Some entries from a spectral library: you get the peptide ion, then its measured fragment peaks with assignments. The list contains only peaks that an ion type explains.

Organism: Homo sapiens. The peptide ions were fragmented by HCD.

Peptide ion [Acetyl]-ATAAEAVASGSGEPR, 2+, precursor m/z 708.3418
175.119=13 <y1>
197.092=26 <b2-18>
201.088=7 <int. AE>
215.103=19 <b2>
255.145=11 <y2-17>
268.129=49 <b3-18>
272.172=93 <y2>
286.140=96 <b3>
357.177=86 <b4>
373.171=9 <int. TAAE>
401.214=7 <y3>
458.235=19 <y4>
486.220=91 <b5>
539.248=5 <b6-18>
545.269=15 <y5>
557.257=98 <b6>
602.290=53 <y6>
656.326=41 <b7>
689.321=71 <y7>
727.362=13 <b8>
742.348=6 <y8-18>
760.359=100 <y8>
859.427=58 <y9>
930.463=46 <y10>
1059.507=37 <y11>
1130.544=18 <y12>
ID confidence: 0.99

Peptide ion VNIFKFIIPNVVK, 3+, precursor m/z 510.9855
120.081=98 <F immonium>
129.102=100 <y1-18>
130.086=13 <y1-17>
147.112=20 <y1>
186.123=12 <a2>
197.092=15 <b2-17>
200.139=25 <int. NI-28>
212.102=80 <int. PN>
214.118=56 <b2>
228.134=14 <int. NI>
233.164=15 <int. IF-28>
246.181=16 <y2>
261.159=10 <int. IF>
276.170=24 <int. FK>
278.674=7 <y5(2+)>
311.171=95 <int. PNV>
327.203=17 <b3>
345.250=11 <y3>
389.254=7 <int. IFK>
410.240=24 <int. PNVV>
423.238=7 <int. FKF>
459.290=12 <y4>
536.324=8 <int. IFKF>
556.345=95 <y5>
669.426=10 <y6>
732.414=12 <b6-17>
749.433=20 <b6>
782.518=9 <y7>
862.520=9 <b7>
929.577=15 <y8>
ID confidence: 0.99

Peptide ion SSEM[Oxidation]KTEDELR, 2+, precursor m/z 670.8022
102.055=3 <E immonium>
147.076=3 <a2>
157.060=3 <b2-18>
175.071=5 <b2>
175.119=7 <y1>
276.138=5 <int. M[Oxidation]K>
277.084=5 <int. EM[Oxidation]>
286.102=9 <b3-18>
288.202=15 <y2>
304.113=11 <b3>
417.244=9 <y3>
445.730=4 <y7(2+)>
451.146=6 <b4>
487.248=8 <y8-64(2+)>
515.247=4 <y4-17>
519.248=16 <y8(2+)>
532.269=6 <y4>
551.772=3 <y9-64(2+)>
574.767=6 <y9-18(2+)>
583.770=9 <y9(2+)>
595.288=3 <y10-64(2+)>
627.286=8 <y10(2+)>
638.801=100 <p-64(2+)>
661.313=11 <y5>
661.794=13 <p-18(2+)>
680.291=3 <b6>
762.359=39 <y6>
890.454=23 <y7>
924.358=3 <b8>
973.492=6 <y8-64>
989.397=2 <b9-64>
1037.489=6 <y8>
ID confidence: 0.99

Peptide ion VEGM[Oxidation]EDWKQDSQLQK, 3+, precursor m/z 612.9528
101.071=9 <Q immonium>
102.055=18 <E immonium>
129.102=69 <y1-18>
130.086=13 <y1-17>
147.113=24 <y1>
159.092=11 <W immonium>
201.123=100 <a2>
205.065=9 <int. GM[Oxidation]>
229.118=42 <b2>
257.163=9 <y2-18>
258.146=15 <a3>
275.171=22 <y2>
388.254=15 <y3>
449.131=12 <int. GM[Oxidation]ED>
580.807=12 <y9(2+)>
603.347=17 <y5>
718.372=17 <y6>
772.873=26 <y13-64(2+)>
804.871=61 <y13(2+)>
828.422=9 <y7-18>
846.431=29 <y7>
860.390=17 <y14-18(2+)>
869.392=39 <y14(2+)>
974.535=17 <y8>
ID confidence: 0.99

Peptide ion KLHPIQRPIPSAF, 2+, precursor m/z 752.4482
110.072=12 <H immonium>
185.093=2 <int. PS>
224.177=5 <b2-18>
235.120=5 <int. HP>
242.188=6 <b2>
251.152=10 <int. LH>
256.130=2 <int. PSA>
351.252=5 <a3>
361.237=26 <b3-18>
379.247=45 <b3>
421.210=13 <y4>
495.305=2 <int. PIQR>
542.346=3 <b9(2+)>
563.327=4 <y10(2+)>
622.852=18 <y11-18(2+)>
631.347=2 <y6>
631.857=35 <y11(2+)>
669.908=5 <b12(2+)>
688.403=4 <y12(2+)>
705.445=3 <int. PIQRPI>
743.443=2 <p-18(2+)>
743.939=4 <p-17(2+)>
787.451=2 <y7>
873.545=2 <b7>
915.510=4 <y8>
1028.594=7 <y9>
1055.691=2 <a9>
1083.686=8 <b9>
1108.630=2 <y10-17>
1125.649=100 <y10>
1262.708=6 <y11>
ID confidence: 0.99